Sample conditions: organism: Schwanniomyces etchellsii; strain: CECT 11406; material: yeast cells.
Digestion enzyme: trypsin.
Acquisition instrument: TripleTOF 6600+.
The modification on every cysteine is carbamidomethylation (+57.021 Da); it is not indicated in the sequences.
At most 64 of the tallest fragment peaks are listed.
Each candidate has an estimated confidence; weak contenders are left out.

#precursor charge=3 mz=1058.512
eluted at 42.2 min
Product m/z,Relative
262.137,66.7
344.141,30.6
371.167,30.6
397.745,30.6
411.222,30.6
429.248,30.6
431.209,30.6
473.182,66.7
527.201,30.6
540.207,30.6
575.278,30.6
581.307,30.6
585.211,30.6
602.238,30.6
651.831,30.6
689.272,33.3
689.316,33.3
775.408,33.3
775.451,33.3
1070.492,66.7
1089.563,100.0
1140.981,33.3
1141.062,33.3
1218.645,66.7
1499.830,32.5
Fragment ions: 344.141 b_3; 473.182 b_4; 775.408 y_7; 1070.492 b_9; 1089.563 y_11
Assignment: [+42.0106]-SDVEEQQIVEEVAVEQTEGGSISIEDALK, 90%
Modifications: acetylation on the N-terminus; Monoisotopic mass: 3172.5147 Da; Share of listed intensity explained: 30%; Bonds covered: 5 of 28